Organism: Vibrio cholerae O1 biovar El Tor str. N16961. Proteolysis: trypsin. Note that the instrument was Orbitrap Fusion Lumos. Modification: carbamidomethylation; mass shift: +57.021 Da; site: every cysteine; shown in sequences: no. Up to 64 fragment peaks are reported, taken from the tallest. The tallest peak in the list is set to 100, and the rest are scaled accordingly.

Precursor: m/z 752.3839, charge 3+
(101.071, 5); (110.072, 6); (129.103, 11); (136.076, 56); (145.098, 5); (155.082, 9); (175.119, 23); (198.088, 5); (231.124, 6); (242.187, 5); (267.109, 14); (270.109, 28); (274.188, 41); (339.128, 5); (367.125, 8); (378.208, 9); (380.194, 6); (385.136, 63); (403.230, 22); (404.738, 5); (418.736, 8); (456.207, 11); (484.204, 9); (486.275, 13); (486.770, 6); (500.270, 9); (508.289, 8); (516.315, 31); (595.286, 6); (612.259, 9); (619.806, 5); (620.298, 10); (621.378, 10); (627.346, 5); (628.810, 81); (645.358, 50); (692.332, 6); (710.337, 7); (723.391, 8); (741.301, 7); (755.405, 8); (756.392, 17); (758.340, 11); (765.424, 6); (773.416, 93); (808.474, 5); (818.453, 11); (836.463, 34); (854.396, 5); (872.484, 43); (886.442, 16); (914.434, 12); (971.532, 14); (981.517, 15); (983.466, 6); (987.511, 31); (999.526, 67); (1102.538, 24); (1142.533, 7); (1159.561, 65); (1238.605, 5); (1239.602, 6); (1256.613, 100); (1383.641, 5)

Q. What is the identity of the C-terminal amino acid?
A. Arginine (R)

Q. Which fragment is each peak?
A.
- immonium Q, 101.07
- immonium H, 110.07
- immonium Y, 136.08
- int(PG), 155.08
- y1, 175.12
- b2, 242.19
- int(HE), 267.11
- int(PGD), 270.11
- y2, 274.19
- y6-H2O 2+, 378.21
- int(HEI), 380.19
- int(PGDD), 385.14
- y3, 403.23
- b8 2+, 418.74
- int(PGDDV), 484.20
- b9 2+, 500.27
- b4, 508.29
- y4, 516.32
- int(PGDDVQ), 612.26
- y11-H2O 2+, 619.81
- y11-NH3 2+, 620.30
- b5, 621.38
- y5-H2O, 627.35
- y11 2+, 628.81
- y5, 645.36
- b13 2+, 692.33
- y12 2+, 710.34
- y6-H2O, 755.41
- y6-NH3, 756.39
- b7, 765.42
- y6, 773.42
- a8, 808.47
- b8-H2O, 818.45
- b8, 836.46
- y7, 872.48
- a9, 971.53
- b9-H2O, 981.52
- y8, 987.51
- b9, 999.53
- y9, 1102.54
- y10-NH3, 1142.53
- y10, 1159.56
- y11-H2O, 1238.61
- y11-H2O isotope, 1239.60
- y11, 1256.61

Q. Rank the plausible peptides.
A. IKHEIGSAYPGDDVQEIEVR
Match probability: 99%

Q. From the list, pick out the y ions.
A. y1, y2, y3, y4, y5, y6, y7, y8, y9, y10, y11 and y12.

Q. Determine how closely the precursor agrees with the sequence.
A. We calculate m/z 752.3816, so the error is +3.1 ppm.

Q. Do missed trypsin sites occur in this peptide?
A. 1 altogether: after K2.

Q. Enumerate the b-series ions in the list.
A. b2, b4, b5, b7, b8, b9 and b13.